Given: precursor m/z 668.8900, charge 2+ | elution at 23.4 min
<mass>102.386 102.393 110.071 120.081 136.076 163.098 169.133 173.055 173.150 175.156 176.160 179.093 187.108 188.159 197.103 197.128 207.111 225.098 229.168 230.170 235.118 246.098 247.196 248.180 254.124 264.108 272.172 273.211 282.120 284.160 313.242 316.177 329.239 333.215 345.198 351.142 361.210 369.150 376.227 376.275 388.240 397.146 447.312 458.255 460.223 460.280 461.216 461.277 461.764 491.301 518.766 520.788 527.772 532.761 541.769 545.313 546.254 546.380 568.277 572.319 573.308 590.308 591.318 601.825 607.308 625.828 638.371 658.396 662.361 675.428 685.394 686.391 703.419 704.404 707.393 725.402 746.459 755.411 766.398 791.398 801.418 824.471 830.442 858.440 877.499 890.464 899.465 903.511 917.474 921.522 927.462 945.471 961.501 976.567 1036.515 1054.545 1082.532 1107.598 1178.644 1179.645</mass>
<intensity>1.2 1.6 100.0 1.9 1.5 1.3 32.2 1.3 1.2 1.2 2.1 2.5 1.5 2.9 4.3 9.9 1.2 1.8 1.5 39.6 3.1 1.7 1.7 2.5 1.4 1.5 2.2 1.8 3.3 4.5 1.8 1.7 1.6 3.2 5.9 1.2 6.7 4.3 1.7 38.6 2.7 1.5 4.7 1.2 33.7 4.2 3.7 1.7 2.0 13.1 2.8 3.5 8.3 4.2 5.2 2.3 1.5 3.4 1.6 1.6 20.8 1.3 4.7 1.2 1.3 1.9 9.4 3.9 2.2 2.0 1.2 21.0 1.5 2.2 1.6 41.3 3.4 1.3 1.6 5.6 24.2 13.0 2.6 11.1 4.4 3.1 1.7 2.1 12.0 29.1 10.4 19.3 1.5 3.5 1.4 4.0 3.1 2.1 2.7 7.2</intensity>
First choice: [TMT6plex]-MVMAEVAK[TMT6plex] (99%)
Mods: a TMT 6/10/11-plex tag on the N-terminus and a TMT 6/10/11-plex tag on K8
Formula: C53[13C]8H107N11[15N]2O15S2
Calculated mass: 1335.7660 Da
Mass error: -0.4 ppm
Explained intensity: 22%
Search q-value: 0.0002
Protein match: 1-acyl-sn-glycerol-3-phosphate acyltransferase (AGPAT2, A0A8V1AKE3)
Location: 153-160
Peak assignments: 230.17: intact tag, 333.22: a1, 361.21: b1, 376.28: y1, 447.31: y2, 460.28: b2, 546.38: y3, 573.31: b3-H2O, 591.32: b3, 658.40: y4-NH3, 662.36: b4, 675.43: y4, 746.46: y5, 791.40: b5, 877.50: y6, 890.46: b6, 961.50: b7, 976.57: y7

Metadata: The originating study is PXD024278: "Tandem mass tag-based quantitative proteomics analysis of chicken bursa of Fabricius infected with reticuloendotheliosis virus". The sample was prepared from Gallus gallus. Conditions of this sample: strain: specific-pathogen-free chicken; material: bursa of Fabricius; fraction: 5. The protease used was trypsin. Instrument: Q Exactive Plus (fragmentation by HCD).